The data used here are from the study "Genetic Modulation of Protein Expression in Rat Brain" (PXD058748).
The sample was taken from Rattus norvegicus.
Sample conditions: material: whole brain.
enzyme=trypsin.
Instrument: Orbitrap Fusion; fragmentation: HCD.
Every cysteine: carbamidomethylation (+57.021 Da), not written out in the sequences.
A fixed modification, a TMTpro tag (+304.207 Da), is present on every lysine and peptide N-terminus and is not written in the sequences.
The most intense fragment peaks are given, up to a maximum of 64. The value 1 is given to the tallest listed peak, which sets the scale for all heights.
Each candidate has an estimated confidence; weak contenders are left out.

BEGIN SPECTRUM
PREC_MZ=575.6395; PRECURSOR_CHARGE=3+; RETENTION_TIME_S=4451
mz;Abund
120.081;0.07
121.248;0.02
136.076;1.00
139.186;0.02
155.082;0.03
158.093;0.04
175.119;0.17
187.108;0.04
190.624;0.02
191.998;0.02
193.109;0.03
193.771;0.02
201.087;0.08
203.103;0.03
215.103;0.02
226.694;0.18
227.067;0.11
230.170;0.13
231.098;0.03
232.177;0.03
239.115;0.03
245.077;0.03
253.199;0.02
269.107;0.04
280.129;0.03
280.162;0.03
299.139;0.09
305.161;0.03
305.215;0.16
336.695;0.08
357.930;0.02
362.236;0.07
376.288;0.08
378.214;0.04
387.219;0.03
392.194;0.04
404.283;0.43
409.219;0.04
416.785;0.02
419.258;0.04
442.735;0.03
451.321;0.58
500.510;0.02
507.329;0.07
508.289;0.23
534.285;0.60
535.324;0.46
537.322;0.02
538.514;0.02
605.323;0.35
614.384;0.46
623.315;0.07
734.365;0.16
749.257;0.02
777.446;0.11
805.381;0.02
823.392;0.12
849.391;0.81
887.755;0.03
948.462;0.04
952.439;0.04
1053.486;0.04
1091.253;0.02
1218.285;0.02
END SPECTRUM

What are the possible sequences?
GGDAEDVYYK
Assignment confidence: very strong

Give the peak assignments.
136.076  Y immonium
187.108  int. DV-CO
201.087  int. AE
215.103  int. DV
227.067  int. ED-H2O
245.077  int. ED
305.215  tag ion
362.236  b1
419.258  b2
451.321  y1
534.285  b3
605.323  b4
614.384  y2
734.365  b5
777.446  y3
849.391  b6
948.462  b7

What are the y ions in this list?
y1, y2 and y3.

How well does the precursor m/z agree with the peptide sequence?
theoretical_mz=575.6377; error=+3.0 ppm.

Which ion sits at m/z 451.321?
The identity of the m/z 451.321 peak is y1: the last residue (K), charge 1+.